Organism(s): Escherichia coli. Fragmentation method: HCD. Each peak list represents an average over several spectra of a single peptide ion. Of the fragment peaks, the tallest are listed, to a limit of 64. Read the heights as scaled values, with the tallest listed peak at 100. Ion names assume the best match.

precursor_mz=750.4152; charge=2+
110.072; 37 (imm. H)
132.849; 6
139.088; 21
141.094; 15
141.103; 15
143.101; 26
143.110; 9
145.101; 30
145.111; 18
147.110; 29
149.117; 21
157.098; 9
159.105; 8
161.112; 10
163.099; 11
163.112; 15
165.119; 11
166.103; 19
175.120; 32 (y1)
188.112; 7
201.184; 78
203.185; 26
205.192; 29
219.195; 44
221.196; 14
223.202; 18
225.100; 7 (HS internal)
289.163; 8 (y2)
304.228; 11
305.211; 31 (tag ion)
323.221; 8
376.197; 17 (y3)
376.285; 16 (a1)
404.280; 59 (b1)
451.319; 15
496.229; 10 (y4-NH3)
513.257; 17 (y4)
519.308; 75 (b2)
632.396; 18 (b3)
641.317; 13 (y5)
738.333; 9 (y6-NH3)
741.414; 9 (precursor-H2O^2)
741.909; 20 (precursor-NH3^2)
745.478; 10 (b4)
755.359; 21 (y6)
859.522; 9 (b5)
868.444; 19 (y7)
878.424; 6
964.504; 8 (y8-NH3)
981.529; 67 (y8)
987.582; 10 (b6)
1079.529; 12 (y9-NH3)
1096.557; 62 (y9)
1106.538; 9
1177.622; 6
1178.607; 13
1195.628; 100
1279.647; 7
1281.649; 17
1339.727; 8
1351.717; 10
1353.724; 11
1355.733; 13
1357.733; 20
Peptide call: [iTRAQ8plex]-VDLLNQHSNR
Confidence: very strong
Modified residues: an iTRAQ 8-plex tag on the N-terminus; Elemental formula: C56[13C]7H106N21[15N]O20; Intensity explained: 44%; Protein: Catalase-peroxidase (katG, P13029); Residues: 43-52; Organism: Escherichia coli; Residues whose order the peaks leave open: none